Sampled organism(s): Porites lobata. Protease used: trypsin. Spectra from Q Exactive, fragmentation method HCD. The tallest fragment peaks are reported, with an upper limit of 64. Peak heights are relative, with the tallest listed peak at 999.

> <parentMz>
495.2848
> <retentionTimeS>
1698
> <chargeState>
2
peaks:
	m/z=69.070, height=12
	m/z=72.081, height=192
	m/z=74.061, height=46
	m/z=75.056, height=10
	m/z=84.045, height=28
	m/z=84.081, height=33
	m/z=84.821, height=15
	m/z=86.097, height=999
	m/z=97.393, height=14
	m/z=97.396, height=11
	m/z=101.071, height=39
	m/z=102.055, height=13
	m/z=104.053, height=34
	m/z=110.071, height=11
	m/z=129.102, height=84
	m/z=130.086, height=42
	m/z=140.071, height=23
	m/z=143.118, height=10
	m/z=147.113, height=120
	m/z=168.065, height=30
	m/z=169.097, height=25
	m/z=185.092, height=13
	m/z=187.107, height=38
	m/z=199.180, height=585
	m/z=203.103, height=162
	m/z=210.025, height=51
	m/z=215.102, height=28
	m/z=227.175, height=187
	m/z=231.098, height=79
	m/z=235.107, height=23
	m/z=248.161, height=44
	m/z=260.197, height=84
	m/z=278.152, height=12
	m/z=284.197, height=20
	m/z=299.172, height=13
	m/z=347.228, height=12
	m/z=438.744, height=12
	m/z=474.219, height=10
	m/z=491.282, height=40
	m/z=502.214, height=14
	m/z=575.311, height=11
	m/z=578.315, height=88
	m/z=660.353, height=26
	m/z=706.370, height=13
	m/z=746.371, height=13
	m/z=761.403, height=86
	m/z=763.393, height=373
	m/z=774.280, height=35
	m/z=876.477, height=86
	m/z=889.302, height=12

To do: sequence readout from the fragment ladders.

Precursor at m/z 495.2848 and 2+, hence neutral mass 988.555 Da.

Reading the y ions from the C-terminus, with water plus a proton (19.018) as the start:
y1 147.113: +128.095 = K
y2 248.161: +101.048 = T
y3 347.228: +99.067 = V
y5 491.282: +144.054 = a gap that may be G + S (this step gives no order)
y6 578.315: +87.033 = S
y7 706.370: +128.055 = Q
y8 763.393: +57.023 = G
y9 876.477: +113.084 = L/I
Intact peptide (MH+) less the final y ion: 113.09 = L/I

The b-ion series, read from the N-terminus, with a start of 1.007 (one proton):
b2 227.175: +226.168 = perhaps L/I + L/I
b3 284.197: +57.022 = G

Together the steps give LLGQS[144.054 Da]VTK, with each open stretch written as its mass. Mass does not tell L from I, so L stands for either.

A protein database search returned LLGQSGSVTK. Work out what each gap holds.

- GS: calculated 144.053, observed 144.054
Its calculated mass is 988.555 Da, and the precursor gives 988.555.

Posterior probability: 99%
What each peak is: 72.081 -> Imm-V | 74.061 -> Imm-T | 84.045 -> Imm-Q-NH3 | 84.081 -> Imm-K-NH3 | 86.097 -> Imm-L/I | 101.071 -> Imm-Q | 129.102 -> y1-H2O | 130.086 -> y1-NH3 | 147.113 -> y1 | 169.097 -> internal-SV-H2O | 187.107 -> internal-SV | 199.180 -> a2 | 227.175 -> b2 | 248.161 -> y2 | 284.197 -> b3 | 299.172 -> internal-LGQ | 347.228 -> y3 | 438.744 -> y9++ | 491.282 -> y5 | 578.315 -> y6 | 706.370 -> y7 | 746.371 -> y8-NH3 | 763.393 -> y8 | 876.477 -> y9